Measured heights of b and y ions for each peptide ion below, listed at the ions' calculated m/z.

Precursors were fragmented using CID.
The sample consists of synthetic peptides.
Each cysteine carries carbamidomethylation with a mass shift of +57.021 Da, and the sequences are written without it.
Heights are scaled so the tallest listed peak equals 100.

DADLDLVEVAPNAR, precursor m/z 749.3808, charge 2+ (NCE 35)
246.156 1 y2
302.098 1 b3
360.199 1 y3
415.182 2 b4
428.238 1 y8(2+)
457.252 100 y4
528.289 64 y5
530.209 5 b5
542.293 1 y10(2+)
627.357 22 y6
643.293 12 b6
656.349 1 y12(2+)
742.362 1 b7
756.400 27 y7
855.468 17 y8
871.404 15 b8
968.552 4 y9
970.473 46 b9
1041.510 82 b10
1083.579 4 y10
1138.563 1 b11
1196.663 1 y11
1252.606 1 b12
1311.690 1 y12
1323.643 1 b13

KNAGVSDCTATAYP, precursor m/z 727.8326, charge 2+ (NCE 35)
243.145 1 b2
279.134 7 y2
314.182 4 b3
350.171 1 y3
371.204 1 b4
451.219 2 y4
467.208 4 b9(2+)
470.272 5 b5
522.256 2 y5
553.251 4 b11(2+)
557.304 7 b6
588.769 7 b12(2+)
623.304 4 y6
670.301 100 b13(2+)
672.331 6 b7
783.334 1 y7
832.362 3 b8
898.361 2 y8
933.409 1 b9
985.393 2 y9
1004.447 4 b10
1084.462 1 y10
1105.494 2 b11
1141.483 1 y11
1176.531 19 b12
1212.520 2 y12
1326.563 2 y13
1339.595 14 b13

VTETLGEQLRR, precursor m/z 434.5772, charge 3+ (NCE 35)
175.119 1 y1
201.123 14 b2
286.685 1 y4(2+)
330.166 1 b3
331.220 1 y2
379.717 10 y6(2+)
436.259 1 y7(2+)
444.304 1 y3
486.783 14 y8(2+)
544.298 2 b5
551.304 100 y9(2+)
572.363 1 y4
601.828 40 y10(2+)
701.405 1 y5
730.362 1 b7

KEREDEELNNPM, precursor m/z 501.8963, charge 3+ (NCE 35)
150.058 1 y1
207.627 1 b3(2+)
247.111 16 y2
258.145 1 b2
272.148 1 b4(2+)
329.661 1 b5(2+)
361.154 1 y3
394.183 1 b6(2+)
414.246 1 b3
458.704 1 b7(2+)
475.197 1 y4
515.246 1 b8(2+)
543.289 1 b4
572.267 9 b9(2+)
588.281 1 y5
623.772 1 y10(2+)
629.289 100 b10(2+)
658.315 1 b5
677.815 10 b11(2+)
688.293 1 y11(2+)
717.324 1 y6
787.358 1 b6
846.366 1 y7
916.401 1 b7
961.393 1 y8
1029.485 1 b8
1143.528 1 b9

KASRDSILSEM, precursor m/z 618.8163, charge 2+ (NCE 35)
200.139 1 b2
279.101 4 y2
287.171 1 b3
323.169 1 b6(2+)
366.133 13 y3
379.711 3 b7(2+)
436.253 20 b8(2+)
443.272 5 b4
475.734 1 y8(2+)
479.217 14 y4
479.769 15 b9(2+)
519.250 1 y9(2+)
544.291 100 b10(2+)
554.769 2 y10(2+)
558.299 19 b5
592.301 3 y5
645.331 4 b6
679.333 5 y6
758.416 34 b7
794.360 1 y7
871.500 64 b8
950.461 1 y8
958.532 15 b9
1037.493 9 y9
1087.574 7 b10
1108.530 19 y10

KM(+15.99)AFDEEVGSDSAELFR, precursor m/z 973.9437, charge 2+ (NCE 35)
276.138 1 b2
322.187 4 y2
347.175 1 b3
435.271 15 y3
462.725 1 y8(2+)
491.235 1 y9(2+)
494.243 4 b4
512.226 1 b9(2+)
564.314 7 y4
605.291 1 y11(2+)
609.270 20 b5
613.256 1 b11(2+)
635.351 7 y5
692.290 1 b13(2+)
722.383 83 y6
727.326 1 y13(2+)
738.313 9 b6
800.860 1 y14(2+)
813.354 1 b15(2+)
836.378 2 y15(2+)
837.410 16 y7
867.355 14 b7
909.896 18 y16(2+)
924.442 29 y8
966.424 4 b8
981.464 100 y9
1023.445 4 b9
1080.532 61 y10
1110.477 4 b10
1209.575 37 y11
1225.504 29 b11
1312.536 2 b12
1338.617 69 y12
1383.573 2 b13
1453.644 28 y13
1512.616 7 b14
1600.713 15 y14
1625.700 4 b15
1671.750 25 y15
1772.768 5 b16
1818.785 5 y16